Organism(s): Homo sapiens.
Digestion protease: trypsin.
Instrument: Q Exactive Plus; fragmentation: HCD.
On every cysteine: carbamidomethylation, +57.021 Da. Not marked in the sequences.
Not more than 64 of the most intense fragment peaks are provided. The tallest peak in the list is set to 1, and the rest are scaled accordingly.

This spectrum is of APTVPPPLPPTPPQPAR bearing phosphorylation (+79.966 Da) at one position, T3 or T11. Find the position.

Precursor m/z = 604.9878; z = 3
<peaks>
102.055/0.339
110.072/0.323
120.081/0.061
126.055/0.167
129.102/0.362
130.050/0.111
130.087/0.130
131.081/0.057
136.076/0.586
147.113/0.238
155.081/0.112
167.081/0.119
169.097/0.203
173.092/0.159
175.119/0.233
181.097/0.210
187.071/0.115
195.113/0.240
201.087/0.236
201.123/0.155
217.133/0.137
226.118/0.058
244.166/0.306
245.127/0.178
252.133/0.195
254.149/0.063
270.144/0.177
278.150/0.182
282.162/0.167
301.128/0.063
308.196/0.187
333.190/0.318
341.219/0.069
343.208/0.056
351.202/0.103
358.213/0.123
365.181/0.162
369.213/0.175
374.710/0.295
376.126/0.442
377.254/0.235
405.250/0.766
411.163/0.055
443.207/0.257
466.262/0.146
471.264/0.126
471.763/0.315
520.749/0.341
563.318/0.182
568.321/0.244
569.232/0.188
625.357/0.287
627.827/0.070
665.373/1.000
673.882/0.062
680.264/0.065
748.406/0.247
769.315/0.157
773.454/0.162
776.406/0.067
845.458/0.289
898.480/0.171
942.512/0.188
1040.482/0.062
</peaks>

Evidence: b3 at 270.144, y9^2 at 520.749 and b6 at 563.318. Fits T11. Does not fit T3. The modified site is T11, giving APTVPPPLPPT[Phospho]PPQPAR.

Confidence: 99%
Marked peaks: 169.097 b2 | 175.119 y1 | 195.113 int(PP) | 201.123 int(TV) | 226.118 int(PQ) | 252.133 b3-H2O | 270.144 b3 | 308.196 int(PPL) | 333.190 y6^2 | 341.219 a4 | 343.208 y3 | 351.202 b4-H2O | 369.213 b4 | 374.710 y7-H3PO4^2 | 376.126 int(PPT[Phospho]) | 405.250 int(PPPL) | 466.262 b5 | 471.264 y4 | 471.763 y9-H3PO4^2 | 520.749 y9^2 | 563.318 b6 | 568.321 y5 | 625.357 y12-H3PO4^2 | 665.373 y6 | 673.882 y13-H3PO4^2 | 748.406 y7-H3PO4 | 773.454 b8 | 845.458 y8-H3PO4 | 942.512 y9-H3PO4 | 1040.482 y9